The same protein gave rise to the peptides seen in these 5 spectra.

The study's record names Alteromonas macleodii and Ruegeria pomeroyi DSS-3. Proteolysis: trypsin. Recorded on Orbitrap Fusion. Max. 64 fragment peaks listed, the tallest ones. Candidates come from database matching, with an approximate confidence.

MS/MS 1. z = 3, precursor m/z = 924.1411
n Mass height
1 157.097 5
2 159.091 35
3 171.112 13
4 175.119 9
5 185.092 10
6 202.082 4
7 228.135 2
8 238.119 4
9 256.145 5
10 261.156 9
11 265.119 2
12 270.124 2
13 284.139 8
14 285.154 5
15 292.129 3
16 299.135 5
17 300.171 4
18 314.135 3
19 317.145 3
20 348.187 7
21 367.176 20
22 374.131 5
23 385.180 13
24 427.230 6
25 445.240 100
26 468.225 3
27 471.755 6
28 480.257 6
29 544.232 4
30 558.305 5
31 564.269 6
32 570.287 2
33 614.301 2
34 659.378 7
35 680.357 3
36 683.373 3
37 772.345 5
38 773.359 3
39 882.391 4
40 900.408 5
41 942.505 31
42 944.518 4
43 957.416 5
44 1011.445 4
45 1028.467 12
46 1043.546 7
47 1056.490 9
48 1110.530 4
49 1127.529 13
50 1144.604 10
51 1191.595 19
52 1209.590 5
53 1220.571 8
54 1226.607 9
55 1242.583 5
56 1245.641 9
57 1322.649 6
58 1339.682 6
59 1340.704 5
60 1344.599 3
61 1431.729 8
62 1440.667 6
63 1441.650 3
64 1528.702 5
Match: AVNSGDLDGAQVVIWTTTPWTIPSNK (prob. 0.99)
Peak assignments:
445.240: y4
159.091: immonium W
942.505: y8
1191.595: y22-NH3++
1127.529: b12
171.112: b2
1028.467: b11
185.092: int. PS
1144.604: y10
261.156: y2
1245.641: y11
1226.607: b13
284.139: int. PW
1431.729: y12
348.187: y3
659.378: y6
1043.546: y9
1339.682: b14
1322.649: b14-NH3
427.230: y4-H2O
471.755: y8++
1209.590: b13-NH3
772.345: b8
299.135: int. PSN
157.097: int. PS-CO
256.145: int. PW-CO
374.131: int. NSGD
285.154: b3
900.408: b10
544.232: b6
202.082: int. NS
1011.445: b11-NH3
300.171: int. IW
882.391: b10-H2O
228.135: int. QV

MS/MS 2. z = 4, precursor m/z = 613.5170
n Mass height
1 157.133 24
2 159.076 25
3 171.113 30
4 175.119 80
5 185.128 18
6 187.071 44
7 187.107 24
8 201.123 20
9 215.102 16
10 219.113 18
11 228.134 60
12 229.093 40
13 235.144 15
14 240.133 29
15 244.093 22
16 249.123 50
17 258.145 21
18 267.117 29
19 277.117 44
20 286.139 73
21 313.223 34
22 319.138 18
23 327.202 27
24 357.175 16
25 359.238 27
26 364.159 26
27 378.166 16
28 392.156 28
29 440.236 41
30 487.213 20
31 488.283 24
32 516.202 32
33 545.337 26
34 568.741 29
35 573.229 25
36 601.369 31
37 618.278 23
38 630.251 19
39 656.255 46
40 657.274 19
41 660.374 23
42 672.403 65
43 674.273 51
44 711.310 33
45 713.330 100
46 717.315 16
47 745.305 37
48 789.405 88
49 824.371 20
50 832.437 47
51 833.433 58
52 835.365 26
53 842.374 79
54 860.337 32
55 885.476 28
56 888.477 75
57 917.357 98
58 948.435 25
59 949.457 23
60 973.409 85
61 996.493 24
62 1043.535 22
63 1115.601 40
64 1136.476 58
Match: DREDGTADGIADVYMEGTDQHR (prob. 0.99)
Peak assignments:
713.330: y6
917.357: b9
973.409: y8
175.119: y1
842.374: y7
286.139: int. DGI
1136.476: y9
674.273: b6
656.255: b6-H2O
440.236: y3
745.305: b7
711.310: y12++
860.337: b8
516.202: b4
568.741: y9++
364.159: b7-H2O++
573.229: b5
618.278: y10++
244.093: int. ADG
487.213: y8++
824.371: y7-H2O
357.175: int. ADGI
717.315: a7
378.166: int. DVY
Another precursor seems to contribute: GGNYC[Carbamidomethyl]ALEALR (2+), giving b3 229.093, y3 359.238, b4 392.156, y4 488.283, y5 601.369, y6 672.403, y7 832.437

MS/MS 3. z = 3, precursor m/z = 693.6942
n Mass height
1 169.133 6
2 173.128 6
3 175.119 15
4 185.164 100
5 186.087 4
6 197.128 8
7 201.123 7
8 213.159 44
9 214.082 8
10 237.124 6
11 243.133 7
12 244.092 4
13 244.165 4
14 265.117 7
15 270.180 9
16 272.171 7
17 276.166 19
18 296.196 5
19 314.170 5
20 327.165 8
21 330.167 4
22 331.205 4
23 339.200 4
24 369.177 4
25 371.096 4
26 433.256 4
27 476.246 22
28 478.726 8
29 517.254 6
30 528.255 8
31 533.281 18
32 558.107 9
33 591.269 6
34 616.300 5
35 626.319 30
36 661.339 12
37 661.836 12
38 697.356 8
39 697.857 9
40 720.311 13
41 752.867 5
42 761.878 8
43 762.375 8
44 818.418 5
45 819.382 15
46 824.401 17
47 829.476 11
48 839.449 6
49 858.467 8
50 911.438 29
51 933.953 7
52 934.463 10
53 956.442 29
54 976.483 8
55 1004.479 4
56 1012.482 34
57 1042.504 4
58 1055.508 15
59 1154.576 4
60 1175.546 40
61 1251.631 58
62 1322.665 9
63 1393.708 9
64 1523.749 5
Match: VIGSSLEAAPVVHVEDAETR (prob. 0.99)
Peak assignments:
185.164: a2
1251.631: y11
213.159: b2
626.319: y11++
956.442: y8
476.246: y4
276.166: y2
175.119: y1
819.382: y7
1055.508: y9
720.311: y6
661.836: y12++
934.463: y18++ M+1
697.857: y13++ M+1
1393.708: y13
1322.665: y12
270.180: b3
762.375: y14++ M+1
197.128: int. PV
761.878: y14++
528.255: y9++
478.726: y8++
697.356: y13++
243.133: int. LE
933.953: y18++
201.123: int. SL
169.133: int. PV-CO
173.128: int. SL-CO
591.269: y5
314.170: int. LEA
296.196: int. PVV
752.867: y14-H2O++
818.418: y15++
1154.576: y10
339.200: b4-H2O
433.256: int. PVVH
330.167: int. SLE
369.177: int. EAAP
Another precursor seems to contribute: VLYTSYQGGFPR (2+), giving y2 272.171, y5 533.281, y6 661.339, y7 824.401, y8 911.438, y9 1012.482, y10 1175.546

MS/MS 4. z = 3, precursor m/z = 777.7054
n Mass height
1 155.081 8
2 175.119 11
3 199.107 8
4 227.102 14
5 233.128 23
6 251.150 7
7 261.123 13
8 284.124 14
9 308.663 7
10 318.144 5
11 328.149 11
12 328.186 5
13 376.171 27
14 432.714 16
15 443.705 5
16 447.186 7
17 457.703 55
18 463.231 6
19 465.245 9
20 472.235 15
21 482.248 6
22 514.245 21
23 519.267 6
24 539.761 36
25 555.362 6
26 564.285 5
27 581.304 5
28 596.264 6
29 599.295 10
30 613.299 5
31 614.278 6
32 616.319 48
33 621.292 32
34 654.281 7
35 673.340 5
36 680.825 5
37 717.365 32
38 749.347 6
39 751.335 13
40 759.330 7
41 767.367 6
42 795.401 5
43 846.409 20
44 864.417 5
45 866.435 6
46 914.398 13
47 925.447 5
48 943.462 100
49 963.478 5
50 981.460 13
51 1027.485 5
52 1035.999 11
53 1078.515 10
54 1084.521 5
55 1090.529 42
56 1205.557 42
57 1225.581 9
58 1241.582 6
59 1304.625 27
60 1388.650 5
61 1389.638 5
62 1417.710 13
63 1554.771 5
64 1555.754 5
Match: YPGEGSSVHLVDFPETPASWR (prob. 0.99)
Peak assignments:
943.462: y8
457.703: b9++
616.319: y5
1205.557: y10
1090.529: y9
717.365: y6
621.292: b12++
1304.625: y11
233.128: a2
514.245: b10++
846.409: y7
472.235: y8++
284.124: int. PGE
227.102: int. PE
261.123: b2
1417.710: y12
914.398: b9
175.119: y1
328.149: int. PET
1035.999: y19++
599.295: y5-NH3
465.245: int. HLVD
199.107: int. TP
155.081: int. PG
759.330: b8-H2O
447.186: b4
308.663: y5++
251.150: int. HL
463.231: y8-H2O++
1241.582: b12
519.267: y4
318.144: b3
1084.521: y20++
1027.485: b10
328.186: int. LVD
925.447: y8-H2O
1388.650: b13
1554.771: y13

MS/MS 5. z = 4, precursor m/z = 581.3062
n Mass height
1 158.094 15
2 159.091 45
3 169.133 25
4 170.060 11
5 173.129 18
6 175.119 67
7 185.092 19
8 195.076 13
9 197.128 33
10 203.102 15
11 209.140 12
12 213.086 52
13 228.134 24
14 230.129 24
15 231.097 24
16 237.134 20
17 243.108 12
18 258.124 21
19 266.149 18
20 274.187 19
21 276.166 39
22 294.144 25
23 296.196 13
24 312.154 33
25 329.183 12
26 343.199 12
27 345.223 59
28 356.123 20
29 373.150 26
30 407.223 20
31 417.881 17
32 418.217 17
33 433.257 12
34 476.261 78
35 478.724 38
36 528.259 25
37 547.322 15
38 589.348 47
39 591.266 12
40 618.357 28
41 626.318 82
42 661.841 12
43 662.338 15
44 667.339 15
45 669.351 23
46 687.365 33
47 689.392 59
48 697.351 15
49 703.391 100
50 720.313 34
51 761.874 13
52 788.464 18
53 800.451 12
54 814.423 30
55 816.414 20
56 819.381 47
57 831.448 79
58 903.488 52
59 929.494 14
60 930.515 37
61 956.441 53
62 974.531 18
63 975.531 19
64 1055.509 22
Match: DKVIGSSLEAAPVVHVEDAETR (prob. 0.99)
Peak assignments:
626.318: y11++
175.119: y1
956.441: y8
819.381: y7
276.166: y2
478.724: y8++
720.313: y6
687.365: b7
528.259: y9++
669.351: b7-H2O
1055.509: y9
418.217: y11+++ M+1
417.881: y11+++
662.338: y12++ M+1
697.351: y13++
158.094: y1-NH3
929.494: b9
761.874: y14++
296.196: int. PVV
661.841: y12++
343.199: b3
591.266: y5
433.257: int. PVVH
800.451: b8
Another precursor seems to contribute: WADVAATISAR (2+), giving b2 258.124, b3 373.150, y5 547.322, y6 618.357, y7 689.392, y8 788.464, y9 903.488, y10 974.531

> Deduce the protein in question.
Isoleucine--tRNA ligase (ileS, Q5LNR7, Ruegeria pomeroyi).

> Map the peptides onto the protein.
AVNSGDLDGAQVVIWTTTPWTIPSNK (226-251), DREDGTADGIADVYMEGTDQHR (593-614), YPGEGSSVHLVDFPETPASWR (825-845), DKVIGSSLEAAPVVHVEDAETR (873-894), VIGSSLEAAPVVHVEDAETR (875-894).

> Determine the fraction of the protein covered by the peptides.
91 of 970 residues, which is 9%.